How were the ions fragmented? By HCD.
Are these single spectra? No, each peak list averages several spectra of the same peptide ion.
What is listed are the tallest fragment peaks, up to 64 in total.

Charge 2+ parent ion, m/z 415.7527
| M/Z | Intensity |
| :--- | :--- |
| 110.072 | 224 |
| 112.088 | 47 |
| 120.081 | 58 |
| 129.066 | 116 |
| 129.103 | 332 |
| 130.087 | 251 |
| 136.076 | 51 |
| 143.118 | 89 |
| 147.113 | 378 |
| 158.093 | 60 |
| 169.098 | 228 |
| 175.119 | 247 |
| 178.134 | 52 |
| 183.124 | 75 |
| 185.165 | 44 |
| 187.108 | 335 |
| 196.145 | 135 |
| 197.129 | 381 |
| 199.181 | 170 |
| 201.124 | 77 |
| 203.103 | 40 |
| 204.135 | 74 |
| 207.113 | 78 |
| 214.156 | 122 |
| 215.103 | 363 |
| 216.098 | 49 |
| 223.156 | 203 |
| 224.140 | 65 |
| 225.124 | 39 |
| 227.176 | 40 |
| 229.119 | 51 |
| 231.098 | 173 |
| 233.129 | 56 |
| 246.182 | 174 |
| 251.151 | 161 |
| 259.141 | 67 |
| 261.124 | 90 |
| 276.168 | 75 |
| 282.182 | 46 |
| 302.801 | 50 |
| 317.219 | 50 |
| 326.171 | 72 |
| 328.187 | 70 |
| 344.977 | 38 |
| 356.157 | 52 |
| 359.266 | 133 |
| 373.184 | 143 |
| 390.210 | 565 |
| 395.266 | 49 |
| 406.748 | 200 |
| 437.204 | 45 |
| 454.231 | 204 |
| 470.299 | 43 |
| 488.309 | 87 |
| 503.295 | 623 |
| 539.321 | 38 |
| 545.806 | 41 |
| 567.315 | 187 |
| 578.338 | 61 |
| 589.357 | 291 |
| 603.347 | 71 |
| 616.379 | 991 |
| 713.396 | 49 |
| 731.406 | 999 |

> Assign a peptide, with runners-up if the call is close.
1) QITELVK, probability 0.99

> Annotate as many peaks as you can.
mz,ion
147.113,y1
246.182,y2
359.266,y3
488.309,y4
589.357,y5
129.103,y1-H2O
130.087,y1-NH3
470.299,y4-H2O
224.140,b2-H2O
225.124,b2-NH3
326.171,b3-NH3
454.231,b4-H2O
567.315,b5-H2O
214.156,a2
406.748,p-H2O²⁺

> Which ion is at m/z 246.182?
Assignment for m/z 246.182: y2, i.e. the last 2 residues (VK), charge 1+.

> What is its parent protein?
Phosphoglycerol transferase I (mdoB, P39401), residues 130 to 136.

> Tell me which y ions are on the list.
y1, y2, y3, y4 and y5.